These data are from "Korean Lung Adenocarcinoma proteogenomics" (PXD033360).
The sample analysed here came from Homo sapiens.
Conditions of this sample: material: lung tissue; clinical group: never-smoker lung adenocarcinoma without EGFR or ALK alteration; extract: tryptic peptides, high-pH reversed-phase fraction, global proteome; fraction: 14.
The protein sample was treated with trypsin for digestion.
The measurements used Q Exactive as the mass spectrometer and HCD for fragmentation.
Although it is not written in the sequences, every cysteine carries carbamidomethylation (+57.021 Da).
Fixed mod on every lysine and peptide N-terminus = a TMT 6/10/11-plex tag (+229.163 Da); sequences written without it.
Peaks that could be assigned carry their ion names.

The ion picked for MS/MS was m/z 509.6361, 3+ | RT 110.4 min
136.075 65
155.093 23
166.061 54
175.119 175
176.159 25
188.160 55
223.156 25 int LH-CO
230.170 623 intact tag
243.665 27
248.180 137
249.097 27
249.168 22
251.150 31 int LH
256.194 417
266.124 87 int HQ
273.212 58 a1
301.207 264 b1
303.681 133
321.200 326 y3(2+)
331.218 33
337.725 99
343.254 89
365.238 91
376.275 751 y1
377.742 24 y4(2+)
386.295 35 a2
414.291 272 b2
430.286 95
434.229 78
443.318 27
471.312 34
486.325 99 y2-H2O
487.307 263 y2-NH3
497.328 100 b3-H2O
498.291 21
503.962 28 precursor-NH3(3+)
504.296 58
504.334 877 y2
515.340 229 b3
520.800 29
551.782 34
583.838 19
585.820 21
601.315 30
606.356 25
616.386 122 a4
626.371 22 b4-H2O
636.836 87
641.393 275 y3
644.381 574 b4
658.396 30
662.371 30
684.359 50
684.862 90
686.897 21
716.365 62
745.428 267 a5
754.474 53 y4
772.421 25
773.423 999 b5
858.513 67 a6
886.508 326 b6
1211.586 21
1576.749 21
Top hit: ALTEELHQK
Match confidence: 0.99
Mods: only the fixed ones
Calculated monoisotopic mass: 1525.8870 Da
Error: -0.3 ppm
Backbone bonds with an ion: 8 of 8
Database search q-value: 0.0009
From protein: E3 ubiquitin-protein ligase RNF213 (RNF213, Q63HN8)
Organism: Homo sapiens
Precursor neutral mass: 1525.886 Da
Order not shown by the fragments: none